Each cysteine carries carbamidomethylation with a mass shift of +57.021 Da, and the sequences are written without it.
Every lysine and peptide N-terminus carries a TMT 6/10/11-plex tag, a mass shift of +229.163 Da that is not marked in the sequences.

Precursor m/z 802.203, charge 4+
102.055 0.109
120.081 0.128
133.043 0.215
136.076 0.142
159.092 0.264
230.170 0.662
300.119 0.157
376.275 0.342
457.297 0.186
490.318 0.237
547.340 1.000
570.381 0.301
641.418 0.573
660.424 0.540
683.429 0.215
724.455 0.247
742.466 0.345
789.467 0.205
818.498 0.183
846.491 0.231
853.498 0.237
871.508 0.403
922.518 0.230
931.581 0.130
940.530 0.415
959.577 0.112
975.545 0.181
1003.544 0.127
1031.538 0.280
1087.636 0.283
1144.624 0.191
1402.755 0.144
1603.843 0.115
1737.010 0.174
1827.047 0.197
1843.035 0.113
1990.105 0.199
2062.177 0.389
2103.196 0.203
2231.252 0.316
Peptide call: LNLATECLPLDKYLQWEIGNK
Posterior probability: 0.99
Monoisotopic mass: 3204.7825 Da | Intensity explained: 82% | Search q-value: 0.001 | Protein match: tRNA methyltransferase 10 homolog C (TRMT10C, Q7L0Y3) | Residues: 329-349 | Order taken from the database: L1-N2, P9-D11
What each peak is: y3 (547.340) | tag ion (230.170) | b4 (641.418) | y4 (660.424) | b6 (871.508) | y13 (2062.177) | b5 (742.466) | y1 (376.275) | b15 (2231.252) | b3 (570.381) | b7 (1031.538) | imm(W) (159.092) | b5-H2O (724.455) | y2 (490.318) | b6-H2O (853.498) | int(PLDKY) (846.491) | int(PLDK) (683.429) | imm(C(cam)) (133.043) | y5 (789.467) | b14 (2103.196) | b13 (1990.105) | b12 (1827.047) | b8 (1144.624) | b2 (457.297) | y6 (975.545) | y10 (1737.010) | imm(Y) (136.076) | a7 (1003.544) | int(PLDKYL) (959.577) | imm(E) (102.055)

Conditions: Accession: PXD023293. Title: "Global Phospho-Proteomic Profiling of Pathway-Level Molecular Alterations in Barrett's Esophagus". This sample is of Homo sapiens origin. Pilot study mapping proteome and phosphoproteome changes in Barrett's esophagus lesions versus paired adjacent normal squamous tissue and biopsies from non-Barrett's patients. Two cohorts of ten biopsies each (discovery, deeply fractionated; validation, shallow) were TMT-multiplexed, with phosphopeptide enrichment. The sample: material: esophageal biopsy; multiplexed: Barrett's esophagus, paired adjacent normal and non-Barrett's control biopsies. Protease used: trypsin. Recorded on Q Exactive HF-X. Note that fragments of known charge are reported as if singly charged.